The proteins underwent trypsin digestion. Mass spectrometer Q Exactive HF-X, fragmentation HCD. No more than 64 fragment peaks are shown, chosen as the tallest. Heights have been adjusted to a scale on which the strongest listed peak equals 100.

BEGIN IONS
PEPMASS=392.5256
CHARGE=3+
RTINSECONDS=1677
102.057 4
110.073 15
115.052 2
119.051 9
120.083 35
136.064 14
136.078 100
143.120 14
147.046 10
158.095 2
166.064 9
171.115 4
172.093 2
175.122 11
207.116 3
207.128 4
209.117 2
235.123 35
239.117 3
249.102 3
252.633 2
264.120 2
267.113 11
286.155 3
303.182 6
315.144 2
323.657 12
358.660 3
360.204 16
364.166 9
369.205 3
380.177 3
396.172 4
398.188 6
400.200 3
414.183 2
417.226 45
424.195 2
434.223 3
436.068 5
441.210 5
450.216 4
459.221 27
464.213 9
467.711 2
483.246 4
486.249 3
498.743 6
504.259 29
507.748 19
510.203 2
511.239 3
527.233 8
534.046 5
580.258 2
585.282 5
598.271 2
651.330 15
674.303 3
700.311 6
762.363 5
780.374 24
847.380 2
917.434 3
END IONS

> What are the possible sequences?
AVASFDSEGHR, probability 99%

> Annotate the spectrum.
imm. E at 102.057, imm. H at 110.073, imm. F at 120.083, a_2 at 143.120, y_1-NH3 at 158.095, b_2 at 171.115, y_1 at 175.122, y_3 at 369.205, y_7++ at 424.195, y_8++ at 467.711, y_5 at 585.282, y_6 at 700.311, y_7 at 847.380
Probable co-eluting peptide: YPHEFSGGQR, charge 3, m/z 393.19; its peaks: y_2 at 303.182, y_3 at 360.204, b_3 at 398.188, y_4 at 417.226, y_5 at 504.259, b_4 at 527.233, y_6 at 651.330, b_5 at 674.303, y_7 at 780.374, y_8 at 917.434